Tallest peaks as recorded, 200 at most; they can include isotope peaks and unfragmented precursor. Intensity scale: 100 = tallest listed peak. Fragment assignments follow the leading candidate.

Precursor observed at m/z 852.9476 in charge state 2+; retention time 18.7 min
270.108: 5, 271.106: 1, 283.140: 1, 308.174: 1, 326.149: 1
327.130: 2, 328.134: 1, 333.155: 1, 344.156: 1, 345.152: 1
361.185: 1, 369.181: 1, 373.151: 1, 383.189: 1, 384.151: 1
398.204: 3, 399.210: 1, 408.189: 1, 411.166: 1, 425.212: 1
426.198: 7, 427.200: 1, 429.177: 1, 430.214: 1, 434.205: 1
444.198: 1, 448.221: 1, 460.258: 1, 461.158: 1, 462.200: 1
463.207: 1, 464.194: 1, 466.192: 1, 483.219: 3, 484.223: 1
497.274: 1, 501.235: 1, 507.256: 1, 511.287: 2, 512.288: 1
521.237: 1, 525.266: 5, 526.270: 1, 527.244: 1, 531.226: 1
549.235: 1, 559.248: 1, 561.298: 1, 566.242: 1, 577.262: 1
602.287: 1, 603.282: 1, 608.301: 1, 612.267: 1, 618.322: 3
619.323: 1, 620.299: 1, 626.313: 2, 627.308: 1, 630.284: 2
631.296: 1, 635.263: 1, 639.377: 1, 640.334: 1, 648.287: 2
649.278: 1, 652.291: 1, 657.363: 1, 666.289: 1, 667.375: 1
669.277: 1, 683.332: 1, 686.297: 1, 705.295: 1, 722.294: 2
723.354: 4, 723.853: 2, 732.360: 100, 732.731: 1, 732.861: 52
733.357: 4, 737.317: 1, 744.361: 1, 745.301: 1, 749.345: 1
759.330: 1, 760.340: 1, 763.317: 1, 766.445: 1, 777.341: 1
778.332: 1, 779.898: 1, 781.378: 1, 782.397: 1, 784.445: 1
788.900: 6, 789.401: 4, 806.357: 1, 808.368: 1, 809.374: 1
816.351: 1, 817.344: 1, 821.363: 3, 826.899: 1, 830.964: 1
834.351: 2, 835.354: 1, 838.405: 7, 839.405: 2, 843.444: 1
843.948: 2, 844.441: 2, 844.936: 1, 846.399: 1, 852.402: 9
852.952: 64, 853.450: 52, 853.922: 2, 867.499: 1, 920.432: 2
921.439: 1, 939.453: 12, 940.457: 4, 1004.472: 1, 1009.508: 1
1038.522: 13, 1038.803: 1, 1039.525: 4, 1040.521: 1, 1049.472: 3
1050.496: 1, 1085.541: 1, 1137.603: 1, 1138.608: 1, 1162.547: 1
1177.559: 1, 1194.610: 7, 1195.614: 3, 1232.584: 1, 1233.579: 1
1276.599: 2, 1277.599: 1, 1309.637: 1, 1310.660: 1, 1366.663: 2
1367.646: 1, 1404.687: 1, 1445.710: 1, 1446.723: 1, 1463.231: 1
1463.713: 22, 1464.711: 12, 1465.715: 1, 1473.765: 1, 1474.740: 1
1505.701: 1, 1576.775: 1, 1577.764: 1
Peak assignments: 361.185 -> y3; 561.298 -> y5; 618.322 -> y6; 781.378 -> y7; 838.405 -> y8; 939.453 -> y9; 1038.522 -> y10; 1194.610 -> y12; 1309.637 -> y13; 1366.663 -> y14; 1463.713 -> y15; 732.360 -> y15(2+); 788.900 -> y16(2+); 511.287 -> b5; 667.375 -> b7; 766.445 -> b8; 867.499 -> b9; 1473.765 -> b15; 344.156 -> y3-NH3; 1445.710 -> y15-H2O; 723.354 -> y15-H2O(2+); 779.898 -> y16-H2O(2+); 843.948 -> precursor-H2O(2+); 852.952 -> precursor(2+); 270.108 -> int. PGD; 327.130 -> int. PGDG; 426.198 -> int. PGDGV; 525.266 -> int. PGDGVV; 328.134 -> int. PGDG isotope; 427.200 -> int. PGDGV isotope; 512.288 -> b5 isotope; 526.270 -> int. PGDGVV isotope; 619.323 -> y6 isotope; 723.853 -> y15-H2O(2+) isotope; 732.861 -> y15(2+) isotope; 733.357 -> y15(2+) 2nd isotope; 789.401 -> y16(2+) isotope; 839.405 -> y8 isotope; 853.450 -> precursor(2+) isotope; 940.457 -> y9 isotope; 1039.525 -> y10 isotope; 1040.521 -> y10 2nd isotope; 1195.614 -> y12 isotope; 1446.723 -> y15-H2O isotope; 1464.711 -> y15 isotope; 1465.715 -> y15 2nd isotope
Proposed peptide: KIPGDGVVTGYGTVEGR 99%
Mods: none
Chemical formula: C74H121N21O25
Mass error: -2.1 ppm
Share of listed intensity explained: 82%
Backbone bonds with an ion: 13 of 16
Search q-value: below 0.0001
Organism: Myxococcus xanthus
Order not shown by the fragments: G6-V7, T13-V14, G16-R17

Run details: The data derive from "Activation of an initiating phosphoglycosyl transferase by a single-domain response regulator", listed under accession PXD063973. The sample material stems from Myxococcus xanthus DK 1622. Recorded for this sample: strain: DK1622 background; material: cells. The protein sample was treated with trypsin for digestion. Spectra were recorded on Orbitrap Exploris 480 using HCD fragmentation.